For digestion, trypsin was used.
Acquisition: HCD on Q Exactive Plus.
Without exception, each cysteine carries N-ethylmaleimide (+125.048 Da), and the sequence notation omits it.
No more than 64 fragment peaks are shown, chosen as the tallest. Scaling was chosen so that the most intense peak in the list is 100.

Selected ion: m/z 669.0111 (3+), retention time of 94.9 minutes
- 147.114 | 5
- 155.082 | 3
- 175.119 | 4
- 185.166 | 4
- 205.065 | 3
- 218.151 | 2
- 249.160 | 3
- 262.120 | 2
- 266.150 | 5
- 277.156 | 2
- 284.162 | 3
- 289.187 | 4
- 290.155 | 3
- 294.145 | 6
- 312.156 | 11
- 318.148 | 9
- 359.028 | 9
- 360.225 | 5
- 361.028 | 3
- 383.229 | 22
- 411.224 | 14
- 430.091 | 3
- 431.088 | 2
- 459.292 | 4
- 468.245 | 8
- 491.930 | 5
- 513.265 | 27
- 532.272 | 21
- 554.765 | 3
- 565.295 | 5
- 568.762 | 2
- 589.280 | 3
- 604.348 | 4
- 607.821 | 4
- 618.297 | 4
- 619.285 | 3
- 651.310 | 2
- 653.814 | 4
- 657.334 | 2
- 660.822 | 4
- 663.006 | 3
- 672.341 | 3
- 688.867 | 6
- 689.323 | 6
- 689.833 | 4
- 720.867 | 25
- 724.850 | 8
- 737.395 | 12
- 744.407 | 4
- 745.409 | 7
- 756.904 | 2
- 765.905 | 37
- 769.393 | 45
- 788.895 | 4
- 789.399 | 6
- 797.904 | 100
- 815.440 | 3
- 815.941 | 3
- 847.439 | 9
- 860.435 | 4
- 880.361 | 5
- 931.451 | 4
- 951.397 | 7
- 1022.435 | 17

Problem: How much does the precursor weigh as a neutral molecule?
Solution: Subtract 1.00728 from the m/z and multiply the result by 3: 2004.011 Da.

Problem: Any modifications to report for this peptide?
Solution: Yes, it is modified: cyclisation to pyroglutamate on the N-terminus and oxidation on M10.

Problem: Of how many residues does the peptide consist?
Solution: 19 residues.

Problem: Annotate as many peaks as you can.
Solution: 147.114 -> y1+ | 218.151 -> y2+ | 289.187 -> y3+ | 360.225 -> y4+ | 459.292 -> y5+ | 607.821 -> y11++ | 672.341 -> y12++ | 720.867 -> y13++ | 769.393 -> y14++ | 797.904 -> y15++ | 847.439 -> y16++ | 312.156 -> b3+ | 411.224 -> b4+ | 468.245 -> b5+ | 565.295 -> b6+ | 688.867 -> y13-CH4SO++ | 737.395 -> y14-CH4SO++ | 765.905 -> y15-CH4SO++ | 788.895 -> y15-H2O++ | 815.440 -> y16-CH4SO++ | 294.145 -> b3-H2O+ | 284.162 -> a3+ | 383.229 -> a4+ | 663.006 -> precursor-H2O+++ | 155.082 -> internal-GP | 789.399 -> y15-H2O++ isotope | 815.941 -> y16-CH4SO++ isotope

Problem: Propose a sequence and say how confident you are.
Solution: {"[Gln->pyro-Glu]-QSLVGPPESM[Oxidation]REHVVAAAK": "99%"}

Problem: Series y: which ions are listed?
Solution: y1, y2, y3, y4, y5, y11, y12, y13, y14, y15 and y16.

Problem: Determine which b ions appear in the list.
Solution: b3, b4, b5 and b6.